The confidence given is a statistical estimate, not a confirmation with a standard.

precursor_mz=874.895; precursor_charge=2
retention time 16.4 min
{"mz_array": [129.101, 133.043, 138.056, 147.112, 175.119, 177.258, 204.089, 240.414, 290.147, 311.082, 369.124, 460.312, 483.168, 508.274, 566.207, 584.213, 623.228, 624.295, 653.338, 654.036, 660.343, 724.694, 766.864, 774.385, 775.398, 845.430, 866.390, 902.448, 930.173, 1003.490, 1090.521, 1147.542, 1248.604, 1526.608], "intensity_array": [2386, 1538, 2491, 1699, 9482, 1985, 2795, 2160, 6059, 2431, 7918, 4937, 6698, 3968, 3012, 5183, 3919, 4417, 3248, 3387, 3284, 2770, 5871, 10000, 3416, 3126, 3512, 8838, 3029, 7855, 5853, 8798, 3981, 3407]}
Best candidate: EPC[Carbamidomethyl]GGTGSTGAGGGTNGGVR
Estimated probability: 90%
Modified residues: carbamidomethylation on C3
Formula: C66H109N25O29S
Intensity explained: 54%
Order not shown by the fragments: E1-G5, G14-V19
Interpreted peaks:
* 133.04 = immonium C(cam)
* 175.12 = y1
* 369.12 = b3-H2O
* 483.17 = b5-H2O
* 584.21 = b6-H2O
* 660.34 = y7
* 774.39 = y9
* 845.43 = y10
* 902.45 = y11
* 1003.49 = y12
* 1090.52 = y13
* 1147.54 = y14
* 1248.60 = y15

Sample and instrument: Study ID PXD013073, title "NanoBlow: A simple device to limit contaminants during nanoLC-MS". organism=Mus musculus. Sample conditions: material: brain tryptic digest; dose: 100 ng peptide injected. Cleaved with trypsin. The peptide ions were fragmented by HCD; the mass spectrometer was Q Exactive.